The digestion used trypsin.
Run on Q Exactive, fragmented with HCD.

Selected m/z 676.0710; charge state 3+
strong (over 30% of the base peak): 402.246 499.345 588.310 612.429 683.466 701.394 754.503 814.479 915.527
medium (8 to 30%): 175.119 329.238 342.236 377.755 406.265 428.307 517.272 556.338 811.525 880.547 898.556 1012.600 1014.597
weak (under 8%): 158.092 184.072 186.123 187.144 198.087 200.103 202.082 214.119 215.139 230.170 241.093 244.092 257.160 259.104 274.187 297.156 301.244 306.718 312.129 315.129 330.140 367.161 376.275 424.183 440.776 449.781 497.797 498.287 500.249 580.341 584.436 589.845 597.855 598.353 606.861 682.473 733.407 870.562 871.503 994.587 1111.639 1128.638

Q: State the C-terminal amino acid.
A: Residue: arginine (R).

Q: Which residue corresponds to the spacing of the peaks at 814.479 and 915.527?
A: The gap amounts to 101.048; the matching residue is threonine (T) at residue mass 101.048.

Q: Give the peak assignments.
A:
y1	175.119
y2	274.187
y3	402.246
y4	517.272
y5	588.310
y6	701.394
y7	814.479
y8	915.527
y9	1014.597
y10	1128.638
b1	329.238
b2	428.307
b3	499.345
b4	612.429
b5	683.466
b6	754.503
b7	811.525
b8	898.556
b9	1012.600
y1-NH3	158.092
y2-NH3	257.160
y4-NH3	500.249
b8-H2O	880.547
b9-H2O	994.587
a1	301.244
a4	584.436
a8	870.562
int. SN-H2O	184.072
int. NV-CO	186.123
int. TL-CO	187.144
int. AAG	200.103
int. SN	202.082
int. NV	214.119
int. TL	215.139
int. GSN-H2O	241.093
int. DQ	244.092
int. GSN	259.104
int. ADQ	315.129
int. AGSN	330.140
intact tag	230.170

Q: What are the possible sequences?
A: (tmt)-VVALAAGSNVTLLADQVR
Chance of being right: 90%
Not ruled out: -

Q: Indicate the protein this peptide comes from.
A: 1-deoxy-D-xylulose 5-phosphate reductoisomerase, chloroplastic (DXR, Q9XFS9), residues 109 to 126; the same sequence is also encoded elsewhere (other genes: 4).

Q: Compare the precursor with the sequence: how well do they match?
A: The m/z should be 676.0668 in theory, so the error is +6.2 ppm.

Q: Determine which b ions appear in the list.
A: b1, b2, b3, b4, b5, b6, b7, b8 and b9.

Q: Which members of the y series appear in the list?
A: y1, y2, y3, y4, y5, y6, y7, y8, y9 and y10.